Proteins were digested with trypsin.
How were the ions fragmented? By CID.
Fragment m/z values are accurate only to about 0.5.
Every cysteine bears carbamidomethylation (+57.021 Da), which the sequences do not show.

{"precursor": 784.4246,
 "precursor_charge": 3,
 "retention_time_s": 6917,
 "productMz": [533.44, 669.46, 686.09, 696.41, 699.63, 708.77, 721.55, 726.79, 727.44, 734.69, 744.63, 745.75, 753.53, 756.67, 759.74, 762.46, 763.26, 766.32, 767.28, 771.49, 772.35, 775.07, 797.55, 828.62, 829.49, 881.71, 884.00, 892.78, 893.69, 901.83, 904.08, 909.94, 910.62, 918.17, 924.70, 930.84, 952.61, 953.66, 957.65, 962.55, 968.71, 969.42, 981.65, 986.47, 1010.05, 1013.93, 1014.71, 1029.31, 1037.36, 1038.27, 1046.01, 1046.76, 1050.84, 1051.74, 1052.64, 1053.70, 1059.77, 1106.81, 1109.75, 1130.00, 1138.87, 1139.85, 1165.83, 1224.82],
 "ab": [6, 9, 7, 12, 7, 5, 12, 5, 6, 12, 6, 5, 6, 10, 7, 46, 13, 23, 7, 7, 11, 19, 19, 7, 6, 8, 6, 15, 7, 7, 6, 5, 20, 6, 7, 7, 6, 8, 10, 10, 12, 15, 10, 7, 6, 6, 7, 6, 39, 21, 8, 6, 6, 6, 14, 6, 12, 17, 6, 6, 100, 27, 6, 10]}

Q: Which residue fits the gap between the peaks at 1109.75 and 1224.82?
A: The peaks are 115.07 apart, matching aspartate (D) with residue mass 115.03.

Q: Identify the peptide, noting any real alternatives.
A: MVKEVLEGAGLDQAITYSLVSK, probability 99%

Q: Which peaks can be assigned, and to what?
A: y5 (533.44), y12 2+ (669.46), b13 2+ (686.09), y6 (696.41), b14 2+ (721.55), y7 (797.55), b16 2+ (828.62), y8 (910.62), b18 2+ (953.66), b9 (957.65), y9 (981.65), b10 (1014.71), b20 2+ (1059.77), y10 (1109.75), y11 (1224.82)

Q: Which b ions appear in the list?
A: b9, b10, b13, b14, b16, b18 and b20.

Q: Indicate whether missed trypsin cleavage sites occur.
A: 1 in total, after K3.